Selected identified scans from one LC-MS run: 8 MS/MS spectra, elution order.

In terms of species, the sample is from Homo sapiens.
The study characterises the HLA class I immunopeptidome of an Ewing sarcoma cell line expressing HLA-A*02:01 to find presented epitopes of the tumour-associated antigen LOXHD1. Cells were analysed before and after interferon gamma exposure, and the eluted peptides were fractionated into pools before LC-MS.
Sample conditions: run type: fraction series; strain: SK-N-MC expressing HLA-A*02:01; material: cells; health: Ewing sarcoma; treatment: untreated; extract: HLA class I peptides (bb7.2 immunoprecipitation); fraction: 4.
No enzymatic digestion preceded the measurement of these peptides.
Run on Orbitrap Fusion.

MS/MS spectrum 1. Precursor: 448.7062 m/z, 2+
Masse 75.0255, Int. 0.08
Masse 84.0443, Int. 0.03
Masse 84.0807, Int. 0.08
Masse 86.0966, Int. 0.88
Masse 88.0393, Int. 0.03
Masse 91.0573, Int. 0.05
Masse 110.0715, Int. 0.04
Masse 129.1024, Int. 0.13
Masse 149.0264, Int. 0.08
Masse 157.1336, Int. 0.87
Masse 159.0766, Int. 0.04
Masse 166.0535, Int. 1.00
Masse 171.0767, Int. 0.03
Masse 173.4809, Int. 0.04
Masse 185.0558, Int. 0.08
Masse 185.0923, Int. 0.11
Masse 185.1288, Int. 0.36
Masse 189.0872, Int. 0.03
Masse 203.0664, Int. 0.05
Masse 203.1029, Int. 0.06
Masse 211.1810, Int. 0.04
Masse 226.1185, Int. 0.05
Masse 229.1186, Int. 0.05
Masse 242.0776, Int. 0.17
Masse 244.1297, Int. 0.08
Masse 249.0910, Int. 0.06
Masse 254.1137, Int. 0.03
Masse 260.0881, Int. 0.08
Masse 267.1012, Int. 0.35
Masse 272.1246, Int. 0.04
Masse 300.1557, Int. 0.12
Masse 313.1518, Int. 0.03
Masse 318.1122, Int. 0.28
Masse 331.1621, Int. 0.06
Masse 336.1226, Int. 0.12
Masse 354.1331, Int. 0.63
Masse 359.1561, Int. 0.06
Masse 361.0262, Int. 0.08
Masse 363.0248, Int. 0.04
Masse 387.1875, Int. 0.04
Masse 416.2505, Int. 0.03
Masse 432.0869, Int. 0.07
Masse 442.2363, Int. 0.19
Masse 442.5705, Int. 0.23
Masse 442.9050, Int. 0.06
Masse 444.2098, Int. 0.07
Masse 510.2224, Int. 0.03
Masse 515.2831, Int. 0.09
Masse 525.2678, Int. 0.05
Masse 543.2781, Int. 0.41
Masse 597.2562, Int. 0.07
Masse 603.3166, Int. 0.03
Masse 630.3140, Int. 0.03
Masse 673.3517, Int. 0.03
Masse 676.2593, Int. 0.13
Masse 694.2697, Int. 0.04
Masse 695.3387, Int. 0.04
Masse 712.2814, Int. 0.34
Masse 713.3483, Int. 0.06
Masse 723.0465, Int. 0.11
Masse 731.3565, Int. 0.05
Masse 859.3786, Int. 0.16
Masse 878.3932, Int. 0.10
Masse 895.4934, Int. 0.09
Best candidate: ALDSGVSTM(+15.99) 0.99
Explained intensity: 72%
Precursor neutral mass: 895.398 Da
Fragment matches:
m/z 166.0535: y1
m/z 267.1012: y2
m/z 354.1331: y3
m/z 510.2224: y5
m/z 597.2562: y6
m/z 712.2814: y7
m/z 185.1288: b2
m/z 300.1557: b3
m/z 387.1875: b4
m/z 444.2098: b5
m/z 543.2781: b6
m/z 630.3140: b7
m/z 731.3565: b8
m/z 203.1029: y2-CH4SO
m/z 249.0910: y2-H2O
m/z 336.1226: y3-H2O
m/z 694.2697: y7-H2O
m/z 525.2678: b6-H2O
m/z 713.3483: b8-H2O
m/z 157.1336: a2
m/z 515.2831: a6
m/z 171.0767: internal ST-H2O
m/z 185.0558: internal DS-H2O
m/z 189.0872: internal ST
m/z 203.0664: internal DS
m/z 226.1185: internal SGV-H2O
m/z 229.1186: internal LD
m/z 242.0776: internal DSG-H2O
m/z 244.1297: internal SGV
m/z 260.0881: internal DSG
m/z 331.1621: internal SGVS
m/z 359.1561: internal DSGV
m/z 86.0966: L/I immonium
m/z 88.0393: D immonium

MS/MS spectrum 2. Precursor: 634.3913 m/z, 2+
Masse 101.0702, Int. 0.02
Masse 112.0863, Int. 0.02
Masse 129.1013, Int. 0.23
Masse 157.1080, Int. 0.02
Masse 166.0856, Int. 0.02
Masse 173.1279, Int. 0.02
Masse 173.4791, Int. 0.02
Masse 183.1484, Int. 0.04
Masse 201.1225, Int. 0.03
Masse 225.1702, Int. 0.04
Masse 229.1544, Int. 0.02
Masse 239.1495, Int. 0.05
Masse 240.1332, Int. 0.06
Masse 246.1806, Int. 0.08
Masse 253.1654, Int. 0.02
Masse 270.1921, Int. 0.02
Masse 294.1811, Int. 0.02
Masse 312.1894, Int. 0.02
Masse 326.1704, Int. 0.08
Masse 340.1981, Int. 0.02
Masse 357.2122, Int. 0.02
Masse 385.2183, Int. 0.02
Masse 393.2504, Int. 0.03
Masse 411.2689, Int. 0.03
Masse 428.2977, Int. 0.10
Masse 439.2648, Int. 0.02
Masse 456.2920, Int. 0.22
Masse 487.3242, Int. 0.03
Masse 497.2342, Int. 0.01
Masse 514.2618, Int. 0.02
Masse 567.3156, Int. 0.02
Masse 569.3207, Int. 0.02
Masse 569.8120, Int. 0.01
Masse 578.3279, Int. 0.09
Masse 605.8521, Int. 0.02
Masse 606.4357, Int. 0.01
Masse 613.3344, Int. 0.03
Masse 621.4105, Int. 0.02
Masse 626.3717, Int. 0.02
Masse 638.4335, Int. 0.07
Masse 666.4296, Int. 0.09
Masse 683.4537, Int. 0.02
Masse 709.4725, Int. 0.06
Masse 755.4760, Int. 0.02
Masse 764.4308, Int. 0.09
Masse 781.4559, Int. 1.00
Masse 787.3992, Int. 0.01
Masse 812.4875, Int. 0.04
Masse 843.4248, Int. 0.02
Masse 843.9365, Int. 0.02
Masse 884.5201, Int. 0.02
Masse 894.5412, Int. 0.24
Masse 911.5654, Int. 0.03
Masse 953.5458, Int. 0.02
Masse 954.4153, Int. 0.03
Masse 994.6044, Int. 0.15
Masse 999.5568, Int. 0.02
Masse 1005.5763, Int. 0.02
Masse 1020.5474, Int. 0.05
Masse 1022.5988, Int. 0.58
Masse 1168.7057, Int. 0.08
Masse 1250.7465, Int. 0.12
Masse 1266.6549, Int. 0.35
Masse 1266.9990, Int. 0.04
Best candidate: RISVPIDLQKV 0.99
Explained intensity: 63%
Precursor neutral mass: 1266.768 Da
Fragment matches:
m/z 246.1806: y2
m/z 487.3242: y4
m/z 812.4875: y7
m/z 270.1921: b2
m/z 456.2920: b4
m/z 666.4296: b6
m/z 781.4559: b7
m/z 894.5412: b8
m/z 1022.5988: b9
m/z 229.1544: y2-NH3
m/z 357.2122: y3-NH3
m/z 253.1654: b2-NH3
m/z 340.1981: b3-NH3
m/z 439.2648: b4-NH3
m/z 764.4308: b7-NH3
m/z 1005.5763: b9-NH3
m/z 428.2977: a4
m/z 638.4335: a6
m/z 994.6044: a9
m/z 173.1279: internal IS-CO
m/z 201.1225: internal IS
m/z 326.1704: internal PID
m/z 567.3156: internal PIDLQ
m/z 101.0702: Q immonium
m/z 112.0863: R-NH3 immonium

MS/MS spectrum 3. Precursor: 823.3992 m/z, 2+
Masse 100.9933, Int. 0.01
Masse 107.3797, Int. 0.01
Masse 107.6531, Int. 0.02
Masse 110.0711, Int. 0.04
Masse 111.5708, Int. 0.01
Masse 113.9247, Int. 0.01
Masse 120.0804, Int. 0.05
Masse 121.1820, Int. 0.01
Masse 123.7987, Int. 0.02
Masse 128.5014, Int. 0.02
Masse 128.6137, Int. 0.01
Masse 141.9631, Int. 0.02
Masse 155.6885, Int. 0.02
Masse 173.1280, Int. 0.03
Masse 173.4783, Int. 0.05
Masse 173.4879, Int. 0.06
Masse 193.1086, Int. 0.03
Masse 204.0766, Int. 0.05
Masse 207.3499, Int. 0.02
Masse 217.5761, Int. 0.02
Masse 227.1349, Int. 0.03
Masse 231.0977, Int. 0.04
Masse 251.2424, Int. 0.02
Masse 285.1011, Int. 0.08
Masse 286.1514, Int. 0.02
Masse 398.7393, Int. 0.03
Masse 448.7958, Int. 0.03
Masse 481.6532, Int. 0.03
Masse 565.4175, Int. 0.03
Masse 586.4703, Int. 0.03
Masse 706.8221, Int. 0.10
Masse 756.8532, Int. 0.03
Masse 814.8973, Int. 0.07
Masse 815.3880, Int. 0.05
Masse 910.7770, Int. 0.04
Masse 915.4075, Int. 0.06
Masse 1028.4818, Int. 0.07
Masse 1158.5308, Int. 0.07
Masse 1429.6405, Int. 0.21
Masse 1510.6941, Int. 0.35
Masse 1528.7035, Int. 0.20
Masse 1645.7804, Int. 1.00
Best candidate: HM(+15.99)PTSPTFLEGNTVV 0.90
Explained intensity: 72%
Precursor neutral mass: 1644.784 Da
Fragment matches:
m/z 285.1011: b2
m/z 915.4075: b8
m/z 1028.4818: b9
m/z 1429.6405: b13
m/z 1528.7035: b14
m/z 706.8221: b13-NH3 2+
m/z 1510.6941: b14-H2O
m/z 814.8973: precursor-NH3 2+
m/z 1645.7804: precursor
m/z 110.0711: H immonium
m/z 120.0804: F immonium

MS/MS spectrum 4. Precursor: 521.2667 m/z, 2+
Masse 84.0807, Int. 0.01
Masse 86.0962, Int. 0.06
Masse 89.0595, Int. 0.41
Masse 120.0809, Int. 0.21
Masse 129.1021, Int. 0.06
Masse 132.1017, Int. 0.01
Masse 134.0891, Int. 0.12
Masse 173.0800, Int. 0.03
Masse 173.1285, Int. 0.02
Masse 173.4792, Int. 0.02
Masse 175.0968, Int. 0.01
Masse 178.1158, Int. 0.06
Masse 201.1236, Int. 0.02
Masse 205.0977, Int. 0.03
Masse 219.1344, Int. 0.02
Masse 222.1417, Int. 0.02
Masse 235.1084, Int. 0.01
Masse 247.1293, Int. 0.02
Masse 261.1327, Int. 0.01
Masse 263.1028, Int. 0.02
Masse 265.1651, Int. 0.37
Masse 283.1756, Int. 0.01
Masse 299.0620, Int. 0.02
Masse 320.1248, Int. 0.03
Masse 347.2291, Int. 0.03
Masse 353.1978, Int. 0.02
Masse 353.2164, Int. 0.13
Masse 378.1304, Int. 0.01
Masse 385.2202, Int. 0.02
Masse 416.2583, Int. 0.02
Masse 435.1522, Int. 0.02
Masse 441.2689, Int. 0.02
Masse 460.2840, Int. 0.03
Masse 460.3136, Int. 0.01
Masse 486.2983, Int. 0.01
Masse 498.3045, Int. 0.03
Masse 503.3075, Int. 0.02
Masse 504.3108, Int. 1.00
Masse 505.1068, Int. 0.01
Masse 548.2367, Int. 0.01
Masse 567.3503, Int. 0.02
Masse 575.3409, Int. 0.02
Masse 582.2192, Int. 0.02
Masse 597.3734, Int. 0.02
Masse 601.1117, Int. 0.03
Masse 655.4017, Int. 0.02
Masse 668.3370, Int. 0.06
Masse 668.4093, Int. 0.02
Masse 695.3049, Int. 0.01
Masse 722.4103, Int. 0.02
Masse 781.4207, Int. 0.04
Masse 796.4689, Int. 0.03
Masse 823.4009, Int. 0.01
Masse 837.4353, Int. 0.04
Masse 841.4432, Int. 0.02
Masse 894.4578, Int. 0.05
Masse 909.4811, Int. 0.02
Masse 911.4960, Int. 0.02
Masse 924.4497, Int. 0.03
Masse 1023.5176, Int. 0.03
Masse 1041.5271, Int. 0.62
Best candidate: FGDFDIKTV 0.90
Explained intensity: 30%
Precursor neutral mass: 1040.519 Da
Fragment matches:
m/z 219.1344: y2
m/z 347.2291: y3
m/z 460.3136: y4
m/z 575.3409: y5
m/z 722.4103: y6
m/z 837.4353: y7
m/z 894.4578: y8
m/z 205.0977: b2
m/z 320.1248: b3
m/z 582.2192: b5
m/z 695.3049: b6
m/z 823.4009: b7
m/z 924.4497: b8
m/z 201.1236: y2-H2O
m/z 353.1978: y6-NH3 2+
m/z 1041.5271: precursor
m/z 84.0807: K-NH3 immonium
m/z 86.0962: L/I immonium
m/z 120.0809: F immonium

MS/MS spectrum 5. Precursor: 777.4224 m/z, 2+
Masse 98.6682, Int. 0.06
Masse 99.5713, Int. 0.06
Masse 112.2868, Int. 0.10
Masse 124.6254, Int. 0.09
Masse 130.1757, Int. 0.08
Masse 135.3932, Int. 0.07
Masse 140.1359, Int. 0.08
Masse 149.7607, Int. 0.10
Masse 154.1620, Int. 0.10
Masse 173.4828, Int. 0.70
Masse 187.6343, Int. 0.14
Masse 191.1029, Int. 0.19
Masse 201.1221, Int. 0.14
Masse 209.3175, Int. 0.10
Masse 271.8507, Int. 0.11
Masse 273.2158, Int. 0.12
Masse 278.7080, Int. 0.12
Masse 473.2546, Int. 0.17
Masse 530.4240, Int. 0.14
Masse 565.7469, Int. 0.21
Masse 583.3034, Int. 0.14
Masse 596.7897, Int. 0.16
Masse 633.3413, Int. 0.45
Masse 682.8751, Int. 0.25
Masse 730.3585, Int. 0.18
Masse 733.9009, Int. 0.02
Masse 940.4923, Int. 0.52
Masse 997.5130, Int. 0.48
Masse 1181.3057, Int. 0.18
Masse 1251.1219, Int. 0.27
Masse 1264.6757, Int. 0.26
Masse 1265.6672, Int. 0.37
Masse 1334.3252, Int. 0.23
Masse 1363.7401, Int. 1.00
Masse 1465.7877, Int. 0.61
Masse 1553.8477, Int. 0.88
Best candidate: M(+15.99)LVGQGAGPLGPAVVTA 0.90
Explained intensity: 30%
Precursor neutral mass: 1552.830 Da
Fragment matches:
m/z 191.1029: y2
m/z 730.3585: b8
m/z 940.4923: b10
m/z 997.5130: b11
m/z 1264.6757: b14
m/z 1363.7401: b15

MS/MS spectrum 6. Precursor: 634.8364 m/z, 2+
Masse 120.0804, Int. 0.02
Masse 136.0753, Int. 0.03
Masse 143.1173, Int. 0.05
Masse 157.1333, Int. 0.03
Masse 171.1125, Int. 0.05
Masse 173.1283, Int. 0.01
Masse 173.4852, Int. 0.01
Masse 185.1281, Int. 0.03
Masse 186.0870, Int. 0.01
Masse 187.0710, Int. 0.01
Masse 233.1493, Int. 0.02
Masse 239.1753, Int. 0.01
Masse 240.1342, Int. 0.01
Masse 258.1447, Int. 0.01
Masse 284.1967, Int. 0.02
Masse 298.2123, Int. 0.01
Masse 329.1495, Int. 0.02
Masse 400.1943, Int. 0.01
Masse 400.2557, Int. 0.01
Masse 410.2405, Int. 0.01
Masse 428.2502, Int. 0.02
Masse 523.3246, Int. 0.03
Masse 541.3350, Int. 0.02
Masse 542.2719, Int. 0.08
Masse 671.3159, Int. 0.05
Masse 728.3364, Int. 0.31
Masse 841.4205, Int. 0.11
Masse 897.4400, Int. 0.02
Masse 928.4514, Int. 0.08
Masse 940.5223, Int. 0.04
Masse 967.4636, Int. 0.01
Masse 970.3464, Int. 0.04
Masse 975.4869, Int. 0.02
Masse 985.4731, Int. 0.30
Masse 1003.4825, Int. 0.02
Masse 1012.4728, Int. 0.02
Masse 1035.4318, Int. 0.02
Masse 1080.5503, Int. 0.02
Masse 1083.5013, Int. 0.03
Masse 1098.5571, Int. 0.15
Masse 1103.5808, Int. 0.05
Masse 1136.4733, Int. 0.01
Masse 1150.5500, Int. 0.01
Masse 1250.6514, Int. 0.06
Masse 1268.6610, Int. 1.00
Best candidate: GLLGSIGEGRYF 0.99
Explained intensity: 87%
Precursor neutral mass: 1267.658 Da
Fragment matches:
m/z 329.1495: y2
m/z 542.2719: y4
m/z 671.3159: y5
m/z 728.3364: y6
m/z 841.4205: y7
m/z 928.4514: y8
m/z 985.4731: y9
m/z 1098.5571: y10
m/z 171.1125: b2
m/z 284.1967: b3
m/z 428.2502: b5
m/z 541.3350: b6
m/z 940.5223: b10
m/z 1103.5808: b11
m/z 967.4636: y9-H2O
m/z 1080.5503: y10-H2O
m/z 410.2405: b5-H2O
m/z 523.3246: b6-H2O
m/z 143.1173: a2
m/z 400.2557: a5
m/z 1268.6610: precursor
m/z 187.0710: internal GE
m/z 240.1342: internal LGS-H2O
m/z 258.1447: internal LGS
m/z 400.1943: internal GEGR
m/z 120.0804: F immonium
m/z 136.0753: Y immonium

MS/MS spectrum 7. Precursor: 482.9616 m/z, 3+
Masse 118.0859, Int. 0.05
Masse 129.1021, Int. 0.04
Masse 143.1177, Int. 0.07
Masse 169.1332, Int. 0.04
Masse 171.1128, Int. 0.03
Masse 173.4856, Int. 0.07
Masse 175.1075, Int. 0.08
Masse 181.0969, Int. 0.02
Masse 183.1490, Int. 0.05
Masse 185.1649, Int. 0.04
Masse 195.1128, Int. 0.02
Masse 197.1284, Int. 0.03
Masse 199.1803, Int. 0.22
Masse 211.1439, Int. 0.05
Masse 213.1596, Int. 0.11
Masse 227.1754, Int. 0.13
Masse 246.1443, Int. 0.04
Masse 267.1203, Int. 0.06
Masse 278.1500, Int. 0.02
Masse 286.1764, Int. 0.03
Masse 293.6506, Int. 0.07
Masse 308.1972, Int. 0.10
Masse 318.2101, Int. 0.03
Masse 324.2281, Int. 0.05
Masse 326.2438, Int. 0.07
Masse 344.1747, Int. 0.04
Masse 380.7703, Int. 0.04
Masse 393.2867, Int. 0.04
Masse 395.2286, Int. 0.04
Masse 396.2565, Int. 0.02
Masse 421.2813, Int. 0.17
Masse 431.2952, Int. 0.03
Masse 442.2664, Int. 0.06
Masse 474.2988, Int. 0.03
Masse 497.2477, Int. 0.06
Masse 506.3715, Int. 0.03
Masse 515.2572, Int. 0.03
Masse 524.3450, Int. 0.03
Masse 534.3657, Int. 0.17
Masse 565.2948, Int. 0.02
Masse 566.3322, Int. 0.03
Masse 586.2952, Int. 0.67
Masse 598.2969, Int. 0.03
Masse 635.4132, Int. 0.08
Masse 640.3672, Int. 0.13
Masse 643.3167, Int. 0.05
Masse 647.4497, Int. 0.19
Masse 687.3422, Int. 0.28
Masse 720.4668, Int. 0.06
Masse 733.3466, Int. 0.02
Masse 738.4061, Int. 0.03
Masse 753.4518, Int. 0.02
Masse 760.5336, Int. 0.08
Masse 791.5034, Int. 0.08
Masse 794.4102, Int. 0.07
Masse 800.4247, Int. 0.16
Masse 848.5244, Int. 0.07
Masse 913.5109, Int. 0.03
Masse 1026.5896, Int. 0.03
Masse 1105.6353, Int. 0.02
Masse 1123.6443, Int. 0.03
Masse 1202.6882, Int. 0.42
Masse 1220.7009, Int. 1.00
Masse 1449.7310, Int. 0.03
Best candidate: LLPPLLLTPRAGDA 0.99
Explained intensity: 70%
Precursor neutral mass: 1445.863 Da
Fragment matches:
m/z 586.2952: y6
m/z 293.6506: y6 2+
m/z 687.3422: y7
m/z 344.1747: y7 2+
m/z 800.4247: y8
m/z 913.5109: y9
m/z 1026.5896: y10
m/z 1123.6443: y11
m/z 1220.7009: y12
m/z 227.1754: b2
m/z 324.2281: b3
m/z 421.2813: b4
m/z 534.3657: b5
m/z 647.4497: b6
m/z 760.5336: b7
m/z 1105.6353: y11-H2O
m/z 1202.6882: y12-H2O
m/z 199.1803: a2
m/z 393.2867: a4
m/z 506.3715: a5
m/z 183.1490: internal LP-CO
m/z 195.1128: internal PP
m/z 211.1439: internal LP
m/z 308.1972: internal LPP
m/z 497.2477: internal PRAGD
m/z 635.4132: internal PPLLLT

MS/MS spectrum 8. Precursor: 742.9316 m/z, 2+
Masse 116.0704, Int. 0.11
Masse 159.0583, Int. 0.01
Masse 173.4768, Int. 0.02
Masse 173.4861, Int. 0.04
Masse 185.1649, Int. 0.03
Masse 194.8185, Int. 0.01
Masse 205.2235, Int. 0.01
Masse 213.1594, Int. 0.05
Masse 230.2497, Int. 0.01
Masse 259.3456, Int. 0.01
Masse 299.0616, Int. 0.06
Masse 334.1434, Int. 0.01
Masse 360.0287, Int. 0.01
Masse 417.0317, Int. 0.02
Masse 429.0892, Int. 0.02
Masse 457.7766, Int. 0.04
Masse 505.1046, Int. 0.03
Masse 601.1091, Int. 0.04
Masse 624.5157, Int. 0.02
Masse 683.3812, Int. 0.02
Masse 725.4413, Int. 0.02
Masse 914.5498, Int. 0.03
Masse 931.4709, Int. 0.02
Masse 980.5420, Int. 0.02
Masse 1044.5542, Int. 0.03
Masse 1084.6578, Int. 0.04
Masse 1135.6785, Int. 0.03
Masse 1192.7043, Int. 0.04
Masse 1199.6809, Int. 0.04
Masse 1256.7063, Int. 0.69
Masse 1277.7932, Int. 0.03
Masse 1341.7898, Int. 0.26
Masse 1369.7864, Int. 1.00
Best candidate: VLLTM(+15.99)IARVADGLP 0.90
Explained intensity: 84%
Precursor neutral mass: 1483.849 Da
Fragment matches:
m/z 116.0704: y1
m/z 213.1594: b2
m/z 914.5498: b8
m/z 457.7766: b8 2+
m/z 1084.6578: b10
m/z 1199.6809: b11
m/z 1256.7063: b12
m/z 1369.7864: b13
m/z 1135.6785: b11-CH4SO
m/z 1192.7043: b12-CH4SO
m/z 185.1649: a2
m/z 1341.7898: a13